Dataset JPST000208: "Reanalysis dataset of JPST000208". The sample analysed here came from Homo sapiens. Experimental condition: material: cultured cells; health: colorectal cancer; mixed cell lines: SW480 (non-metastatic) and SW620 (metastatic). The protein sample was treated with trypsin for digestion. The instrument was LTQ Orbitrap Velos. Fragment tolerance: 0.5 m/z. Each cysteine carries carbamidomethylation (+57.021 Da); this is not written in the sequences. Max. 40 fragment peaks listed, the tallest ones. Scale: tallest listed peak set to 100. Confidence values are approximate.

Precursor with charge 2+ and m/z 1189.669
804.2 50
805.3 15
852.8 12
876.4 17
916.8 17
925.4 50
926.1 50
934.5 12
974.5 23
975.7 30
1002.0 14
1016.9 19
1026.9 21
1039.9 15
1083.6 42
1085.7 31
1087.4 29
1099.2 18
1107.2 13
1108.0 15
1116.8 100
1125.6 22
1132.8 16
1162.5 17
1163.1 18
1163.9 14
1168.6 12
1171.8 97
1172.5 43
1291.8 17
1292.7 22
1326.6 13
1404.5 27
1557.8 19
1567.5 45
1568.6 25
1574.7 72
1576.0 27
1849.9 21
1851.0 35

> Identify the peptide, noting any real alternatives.
LVGGTTPGKGGQTHLGLPVFNTVK (confidence 99%)

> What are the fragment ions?
y7+ = 804.2; y7+ 13C = 805.3; b11+ = 925.4; y9+ = 974.5; y19++ = 975.7; y20++ = 1026.9; y22++ = 1083.6; y10+ = 1087.4; b23++ = 1116.8; b15+ = 1404.5; b17-NH3+ = 1557.8; y15+ = 1567.5; y15+ 13C = 1568.6; b17+ = 1574.7; y18+ = 1849.9

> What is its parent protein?
Succinate--CoA ligase [ADP/GDP-forming] subunit alpha, mitochondrial (SUCLG1, P53597), residues 82 to 105.

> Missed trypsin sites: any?
missed=1; after K9.

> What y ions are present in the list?
y7, y9, y10, y15, y18, y19, y20 and y22.

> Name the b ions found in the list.
b11, b15, b17 and b23.